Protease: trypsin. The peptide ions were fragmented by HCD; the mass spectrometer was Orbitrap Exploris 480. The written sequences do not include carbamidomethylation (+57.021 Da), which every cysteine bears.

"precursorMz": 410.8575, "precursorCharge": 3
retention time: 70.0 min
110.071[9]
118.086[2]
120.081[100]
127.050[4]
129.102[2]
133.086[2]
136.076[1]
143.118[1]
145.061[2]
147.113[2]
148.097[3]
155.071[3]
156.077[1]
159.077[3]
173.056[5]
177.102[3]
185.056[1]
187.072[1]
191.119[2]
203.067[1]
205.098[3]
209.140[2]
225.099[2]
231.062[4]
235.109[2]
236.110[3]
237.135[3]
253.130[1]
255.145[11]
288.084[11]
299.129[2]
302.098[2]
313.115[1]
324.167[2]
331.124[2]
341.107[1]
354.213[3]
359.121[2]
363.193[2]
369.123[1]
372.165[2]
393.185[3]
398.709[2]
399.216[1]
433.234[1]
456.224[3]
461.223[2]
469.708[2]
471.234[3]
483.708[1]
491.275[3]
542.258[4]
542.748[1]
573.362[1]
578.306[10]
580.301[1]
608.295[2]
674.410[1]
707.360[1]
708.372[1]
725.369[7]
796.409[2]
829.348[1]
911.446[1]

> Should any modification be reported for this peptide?
Nope.

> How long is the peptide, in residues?
Number of residues: 11.

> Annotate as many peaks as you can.
y(1)+: 118.086
y(2)+: 255.145
y(3)+: 354.213
y(4)+: 491.275
y(5)+: 578.306
y(6)+: 725.369
y(6)++: 363.193
y(7)+: 796.409
y(7)++: 398.709
y(8)+: 911.446
y(8)++: 456.224
b(2)+: 205.098
y(2)-H2O+: 237.135
y(6)-H2O+: 707.360
a(2)+: 177.102
int(GD-CO): 145.061
int(DA-CO): 159.077
int(GD): 173.056
int(DA): 187.072
int(DD-CO): 203.067
int(SH): 225.099
int(DD): 231.062
int(FS): 235.109
int(GDD): 288.084
int(DDA): 302.098
int(SHV): 324.167
int(GDDA): 359.121
int(FSH): 372.165
int(SHVH): 461.223
int(FSHV): 471.234
immonium H: 110.071
immonium F: 120.081

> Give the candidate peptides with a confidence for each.
FGDDAFSHVHV, very high, 99%

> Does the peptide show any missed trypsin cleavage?
It has none.

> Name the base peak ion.
It is immonium F at m/z 120.081: the immonium ion of phenylalanine.

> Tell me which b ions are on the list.
b2.

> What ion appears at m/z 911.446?
For m/z 911.446, the assignment is y(8)+: the last 8 residues (DAFSHVHV), charge 1+.